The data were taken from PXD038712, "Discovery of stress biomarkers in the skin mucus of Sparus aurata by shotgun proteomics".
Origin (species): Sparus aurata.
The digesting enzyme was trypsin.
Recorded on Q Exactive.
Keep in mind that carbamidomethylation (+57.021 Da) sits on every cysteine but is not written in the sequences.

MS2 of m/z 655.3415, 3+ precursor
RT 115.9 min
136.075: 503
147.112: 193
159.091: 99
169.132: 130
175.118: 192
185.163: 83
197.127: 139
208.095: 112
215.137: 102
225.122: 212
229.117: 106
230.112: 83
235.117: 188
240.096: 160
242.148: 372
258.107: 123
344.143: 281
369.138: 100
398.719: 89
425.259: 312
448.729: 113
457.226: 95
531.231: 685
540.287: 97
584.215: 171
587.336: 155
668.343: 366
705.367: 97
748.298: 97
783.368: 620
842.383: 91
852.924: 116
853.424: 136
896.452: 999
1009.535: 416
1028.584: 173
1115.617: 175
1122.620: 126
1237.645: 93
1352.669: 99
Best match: LQQELDDLILDQDHLR (prob. 0.99)
Chemical formula: C84H138N24O30
Monoisotopic mass: 1963.0011 Da
Protein's organism: Sparus aurata
Residues whose order the peaks leave open: L1-Q2, Q3-L5, H14-L15
Fragment matches:
ion	m/z
y1	175.12
b2-NH3	225.12
int. LD	229.12
int. QE-CO	230.11
int. QE-H2O	240.10
b2	242.15
int. QE	258.11
int. LDD	344.14
y3	425.26
y7^2	448.73
int. LDDL	457.23
y4	540.29
y5	668.34
y6	783.37
b7	842.38
y14-H2O^2	852.92
y14-NH3^2	853.42
y7	896.45
y8	1009.54
y9	1122.62
y10	1237.65
y11	1352.67